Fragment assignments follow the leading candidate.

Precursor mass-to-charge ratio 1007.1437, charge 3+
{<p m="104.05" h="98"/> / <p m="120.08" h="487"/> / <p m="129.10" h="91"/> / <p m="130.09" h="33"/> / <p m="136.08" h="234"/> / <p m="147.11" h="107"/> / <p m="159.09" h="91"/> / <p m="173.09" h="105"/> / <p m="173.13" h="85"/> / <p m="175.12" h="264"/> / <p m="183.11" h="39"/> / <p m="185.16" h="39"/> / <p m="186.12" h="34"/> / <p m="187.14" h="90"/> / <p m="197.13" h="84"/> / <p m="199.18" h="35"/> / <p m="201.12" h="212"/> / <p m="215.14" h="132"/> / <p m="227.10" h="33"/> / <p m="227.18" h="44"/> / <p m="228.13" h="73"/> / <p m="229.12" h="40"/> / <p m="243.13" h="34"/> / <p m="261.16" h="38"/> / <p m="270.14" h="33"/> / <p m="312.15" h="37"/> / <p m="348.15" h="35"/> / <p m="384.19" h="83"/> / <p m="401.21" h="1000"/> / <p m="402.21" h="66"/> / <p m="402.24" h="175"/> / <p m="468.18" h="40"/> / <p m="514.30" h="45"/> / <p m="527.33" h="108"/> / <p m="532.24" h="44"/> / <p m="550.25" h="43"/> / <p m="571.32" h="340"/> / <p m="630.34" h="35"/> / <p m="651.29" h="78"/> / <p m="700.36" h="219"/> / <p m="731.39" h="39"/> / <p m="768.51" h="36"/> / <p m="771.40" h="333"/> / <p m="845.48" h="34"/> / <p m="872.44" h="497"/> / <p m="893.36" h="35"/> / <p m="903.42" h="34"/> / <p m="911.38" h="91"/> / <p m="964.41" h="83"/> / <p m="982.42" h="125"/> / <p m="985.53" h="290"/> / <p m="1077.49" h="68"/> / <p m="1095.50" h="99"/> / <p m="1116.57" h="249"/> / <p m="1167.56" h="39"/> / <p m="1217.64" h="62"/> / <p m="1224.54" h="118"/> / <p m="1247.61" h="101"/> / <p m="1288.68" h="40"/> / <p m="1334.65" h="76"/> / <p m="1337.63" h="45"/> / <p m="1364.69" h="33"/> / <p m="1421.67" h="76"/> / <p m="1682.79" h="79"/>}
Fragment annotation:
104.05 immonium M
120.08 immonium F
136.08 immonium Y
173.09 b2
173.13 internal VT-CO
175.12 y1
183.11 internal VT-H2O
187.14 internal IT-CO
197.13 internal IT-H2O
201.12 internal VT
215.14 internal IT
227.10 internal PE
228.13 internal IGG
243.13 internal LE
384.19 y3-NH3
401.21 y3
514.30 y4
532.24 b5-H2O
550.25 b5
571.32 y5
651.29 b6
700.36 y6
771.40 y7
872.44 y8
893.36 b8-H2O
911.38 b8
964.41 b9-H2O
982.42 b9
985.53 y9
1077.49 b10-H2O
1095.50 b10
1116.57 y10
1224.54 b11
1247.61 y11
1334.65 y12
1337.63 b12
1421.67 y13
1682.79 y16
Putative peptide: TAYDVTMEALEIGGFSSMMITAEGIPER
Estimated confidence: very high
Other contenders: none in contention
Mods: none; Calculated mass: 3018.4024 Da; Matched intensity: 82%; Bond coverage: 20 of 27; Precursor neutral mass: 3018.409 Da

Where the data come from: The sample: organism: microbial mat metagenome (Epsilon- and Gammaproteobacteria); material: filamentous microbial biofilm; setting: shallow-water marine gas vent, about 3 m depth; extract: total protein, Laemmli buffer and urea, in-gel trypsin digest; method: label-free nanoLC-MS/MS, C18, Q Exactive HF, data-dependent acquisition. The sample was digested using trypsin.